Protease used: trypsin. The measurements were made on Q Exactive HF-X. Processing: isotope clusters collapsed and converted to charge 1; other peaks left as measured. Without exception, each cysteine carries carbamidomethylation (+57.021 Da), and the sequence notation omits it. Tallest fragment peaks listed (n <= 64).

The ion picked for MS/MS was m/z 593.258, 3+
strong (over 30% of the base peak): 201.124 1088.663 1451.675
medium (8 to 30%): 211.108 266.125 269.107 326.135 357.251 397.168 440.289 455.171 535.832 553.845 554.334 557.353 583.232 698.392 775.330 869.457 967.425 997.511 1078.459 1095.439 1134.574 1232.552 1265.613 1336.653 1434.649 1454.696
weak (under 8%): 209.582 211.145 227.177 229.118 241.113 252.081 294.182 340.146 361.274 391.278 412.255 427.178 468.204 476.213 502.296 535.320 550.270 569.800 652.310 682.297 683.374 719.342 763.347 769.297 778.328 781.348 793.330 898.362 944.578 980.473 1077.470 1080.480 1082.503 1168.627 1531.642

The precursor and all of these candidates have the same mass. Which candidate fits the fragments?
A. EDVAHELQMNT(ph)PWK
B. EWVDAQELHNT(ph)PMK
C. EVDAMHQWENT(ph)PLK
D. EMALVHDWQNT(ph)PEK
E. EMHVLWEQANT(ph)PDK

C

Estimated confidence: very high, 99%
Ion assignments: 201.12 is a2 | 211.11 is b2-H2O | 211.15 is internal PL | 229.12 is b2 | 241.11 is internal MH-CO | 266.13 is internal HQ | 269.11 is internal MH | 326.14 is b3-H2O | 340.15 is internal AMH | 357.25 is y3 | 397.17 is b4-H2O | 440.29 is y4-H3PO4 | 455.17 is internal DAMH | 468.20 is internal AMHQ | 554.33 is y5-H3PO4 | 652.31 is y5 | 682.30 is y10++ | 683.37 is y6-H3PO4 | 763.35 is y6-H2O | 775.33 is y12++ | 781.35 is y6 | 793.33 is b7-H2O | 869.46 is y7-H3PO4 | 967.43 is y7 | 997.51 is y8-H3PO4 | 1077.47 is y8-H2O | 1078.46 is y8-NH3 | 1134.57 is y9-H3PO4 | 1232.55 is y9 | 1265.61 is y10-H3PO4 | 1336.65 is y11-H3PO4 | 1451.68 is y12-H3PO4 | 1531.64 is y12-H2O